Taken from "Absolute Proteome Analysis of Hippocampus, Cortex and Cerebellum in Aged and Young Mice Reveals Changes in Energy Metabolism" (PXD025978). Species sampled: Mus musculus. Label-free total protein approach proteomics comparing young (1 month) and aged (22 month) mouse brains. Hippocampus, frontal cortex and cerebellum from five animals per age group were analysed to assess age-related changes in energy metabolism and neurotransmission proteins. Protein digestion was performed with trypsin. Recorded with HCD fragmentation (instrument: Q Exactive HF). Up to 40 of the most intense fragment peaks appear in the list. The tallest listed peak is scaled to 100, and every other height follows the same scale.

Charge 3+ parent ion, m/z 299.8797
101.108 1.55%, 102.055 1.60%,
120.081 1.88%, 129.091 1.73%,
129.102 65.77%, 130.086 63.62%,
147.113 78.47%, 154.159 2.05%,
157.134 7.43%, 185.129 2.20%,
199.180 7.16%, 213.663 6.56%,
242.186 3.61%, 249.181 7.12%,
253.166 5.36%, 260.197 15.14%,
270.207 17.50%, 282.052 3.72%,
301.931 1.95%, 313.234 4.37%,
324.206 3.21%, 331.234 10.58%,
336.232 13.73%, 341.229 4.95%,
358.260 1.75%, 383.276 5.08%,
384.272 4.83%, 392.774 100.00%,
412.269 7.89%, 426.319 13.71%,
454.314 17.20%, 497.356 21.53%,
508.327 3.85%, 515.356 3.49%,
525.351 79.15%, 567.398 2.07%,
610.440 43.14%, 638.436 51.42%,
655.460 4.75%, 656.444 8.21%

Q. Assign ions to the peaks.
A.
101.108	imm. K
129.102	y1-H2O
130.086	y1-NH3
147.113	y1
157.134	int. AI-CO
185.129	int. AI
199.180	a2
242.186	y2-H2O
260.197	y2
331.234	y3
336.232	y6^2
341.229	int. LRA
383.276	b3
392.774	y7^2
412.269	int. RAIA
426.319	a4
454.314	b4
515.356	y5
567.398	b5
610.440	a6
638.436	b6

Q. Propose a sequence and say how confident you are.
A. ILRAIALK
Chance of being right: 99%
Competing matches: -

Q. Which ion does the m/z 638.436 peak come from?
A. Ion b6 is the peak at m/z 638.436: the first 6 residues (ILRAIA), charge 1+.

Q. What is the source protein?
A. Phosphopentomutase (Pgm2, Q7TSV4), residues 391 to 398.

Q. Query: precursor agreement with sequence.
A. m/z (calc) = 299.8797; error = +0.2 ppm.

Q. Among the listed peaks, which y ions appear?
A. y1, y2, y3, y5, y6 and y7.